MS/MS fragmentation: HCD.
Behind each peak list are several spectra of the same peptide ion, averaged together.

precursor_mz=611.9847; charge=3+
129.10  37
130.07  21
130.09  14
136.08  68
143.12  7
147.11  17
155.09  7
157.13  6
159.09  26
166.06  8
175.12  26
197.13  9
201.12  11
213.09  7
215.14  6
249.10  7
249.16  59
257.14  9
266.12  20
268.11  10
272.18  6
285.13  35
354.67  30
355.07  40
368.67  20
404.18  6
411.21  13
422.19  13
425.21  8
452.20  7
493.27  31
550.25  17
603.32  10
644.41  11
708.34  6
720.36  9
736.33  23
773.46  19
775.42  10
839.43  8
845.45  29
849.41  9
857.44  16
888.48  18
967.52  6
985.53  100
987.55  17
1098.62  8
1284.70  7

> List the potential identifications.
FHHQWLPDELRVEK
Conf.: very high

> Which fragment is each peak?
{"y8": 985.53, "y1-H2O": 129.10, "b2": 285.13, "y8²⁺": 493.27, "W immonium": 159.09, "b5": 736.33, "b5²⁺": 368.67, "int(HQ)": 266.12, "y6": 773.46, "y7": 888.48, "b4": 550.25, "y1": 147.11, "y1-NH3": 130.09, "b3": 422.19, "y5": 644.41, "y12²⁺": 775.42, "b6": 849.41, "a2": 257.14, "b6²⁺": 425.21, "y9": 1098.62, "int(PD)": 213.09, "int(HQW)": 452.20, "y10": 1284.70, "y8-H2O": 967.52, "a5": 708.34, "b3-H2O": 404.18}

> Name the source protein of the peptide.
Glutathione hydrolase proenzyme (ggt, P18956), residues 514 to 527.

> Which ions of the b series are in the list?
b2, b3, b4, b5 and b6.

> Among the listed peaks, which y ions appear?
y1, y5, y6, y7, y8, y9, y10 and y12.